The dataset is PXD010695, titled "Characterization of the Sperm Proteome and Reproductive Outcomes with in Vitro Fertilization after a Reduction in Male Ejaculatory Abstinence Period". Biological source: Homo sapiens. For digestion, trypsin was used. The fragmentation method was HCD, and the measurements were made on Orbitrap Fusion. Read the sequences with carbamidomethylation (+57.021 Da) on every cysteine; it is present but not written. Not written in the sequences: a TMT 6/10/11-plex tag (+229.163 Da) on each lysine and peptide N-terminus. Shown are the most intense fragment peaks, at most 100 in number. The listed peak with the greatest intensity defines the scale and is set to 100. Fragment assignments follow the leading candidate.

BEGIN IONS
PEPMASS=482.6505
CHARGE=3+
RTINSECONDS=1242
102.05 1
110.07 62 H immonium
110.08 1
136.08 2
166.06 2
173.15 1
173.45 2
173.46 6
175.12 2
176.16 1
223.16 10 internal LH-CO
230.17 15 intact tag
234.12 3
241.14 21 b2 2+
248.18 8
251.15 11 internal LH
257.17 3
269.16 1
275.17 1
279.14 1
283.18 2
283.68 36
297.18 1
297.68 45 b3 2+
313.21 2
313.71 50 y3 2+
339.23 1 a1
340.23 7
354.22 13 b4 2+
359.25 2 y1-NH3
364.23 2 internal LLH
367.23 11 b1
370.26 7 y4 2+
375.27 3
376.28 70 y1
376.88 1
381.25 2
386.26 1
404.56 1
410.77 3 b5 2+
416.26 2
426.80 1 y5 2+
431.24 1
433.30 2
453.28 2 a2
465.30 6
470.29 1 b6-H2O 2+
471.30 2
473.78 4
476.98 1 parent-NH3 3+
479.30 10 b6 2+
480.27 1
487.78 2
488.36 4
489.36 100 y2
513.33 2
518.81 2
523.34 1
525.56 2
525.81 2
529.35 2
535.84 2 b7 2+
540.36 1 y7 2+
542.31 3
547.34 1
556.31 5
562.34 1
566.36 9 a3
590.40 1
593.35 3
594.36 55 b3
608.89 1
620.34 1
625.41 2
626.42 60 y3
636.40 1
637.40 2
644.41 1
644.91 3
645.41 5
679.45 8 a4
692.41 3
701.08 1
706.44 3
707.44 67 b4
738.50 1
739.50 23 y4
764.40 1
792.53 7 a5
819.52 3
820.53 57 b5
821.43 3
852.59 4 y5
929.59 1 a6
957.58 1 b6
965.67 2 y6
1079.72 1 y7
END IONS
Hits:
#1 HNLLLHLK (prob. 0.99)
Bond coverage: 7 of 7 | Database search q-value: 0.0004 | From protein: Endoribonuclease LACTB2 (LACTB2, Q53H82) | Residues: 259-266 | Observed mass: 1444.930 Da